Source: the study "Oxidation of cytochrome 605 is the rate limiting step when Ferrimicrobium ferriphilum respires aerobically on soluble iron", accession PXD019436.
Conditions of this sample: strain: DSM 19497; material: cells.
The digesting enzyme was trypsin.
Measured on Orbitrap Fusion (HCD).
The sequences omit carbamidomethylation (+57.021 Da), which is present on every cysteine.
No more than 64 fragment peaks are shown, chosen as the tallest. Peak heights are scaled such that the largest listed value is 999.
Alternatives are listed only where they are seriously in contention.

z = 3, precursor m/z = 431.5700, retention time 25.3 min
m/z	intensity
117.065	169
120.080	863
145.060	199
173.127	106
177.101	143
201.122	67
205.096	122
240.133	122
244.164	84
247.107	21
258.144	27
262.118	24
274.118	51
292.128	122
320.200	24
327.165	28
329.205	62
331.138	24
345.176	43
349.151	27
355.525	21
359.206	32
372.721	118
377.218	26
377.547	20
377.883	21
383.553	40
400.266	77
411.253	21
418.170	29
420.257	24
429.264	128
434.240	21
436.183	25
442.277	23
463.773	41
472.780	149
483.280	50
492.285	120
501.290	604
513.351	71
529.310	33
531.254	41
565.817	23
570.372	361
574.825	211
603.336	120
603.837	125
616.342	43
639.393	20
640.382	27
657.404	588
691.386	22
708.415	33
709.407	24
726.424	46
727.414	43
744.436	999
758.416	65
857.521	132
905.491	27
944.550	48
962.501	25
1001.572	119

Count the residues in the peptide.
Length: 13 residues.

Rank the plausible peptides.
1. SGFGSLSSGLRPK (confidence 99%)

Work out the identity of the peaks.
244.164 [y2], 400.266 [y3], 513.351 [y4], 570.372 [y5], 657.404 [y6], 329.205 [y6 2+], 744.436 [y7], 372.721 [y7 2+], 857.521 [y8], 429.264 [y8 2+], 944.550 [y9], 472.780 [y9 2+], 1001.572 [y10], 501.290 [y10 2+], 574.825 [y11 2+], 383.553 [y11 3+], 603.336 [y12 2+], 145.060 [b2], 292.128 [b3], 349.151 [b4], 436.183 [b5], 639.393 [y6-H2O], 640.382 [y6-NH3], 320.200 [y6-H2O 2+], 726.424 [y7-H2O], 727.414 [y7-NH3], 420.257 [y8-H2O 2+], 463.773 [y9-H2O 2+], 492.285 [y10-H2O 2+], 565.817 [y11-H2O 2+], 274.118 [b3-H2O], 331.138 [b4-H2O], 418.170 [b5-H2O], 531.254 [b6-H2O], 117.065 [a2], 173.127 [int. SL-CO], 177.101 [int. GF-CO], 201.122 [int. SL], 205.096 [int. GF], 240.133 [int. GSL-H2O], 258.144 [int. GSL], 262.118 [int. GFG], 345.176 [int. GSLS], 120.080 [imm F], 603.837 [y12 2+ isotope]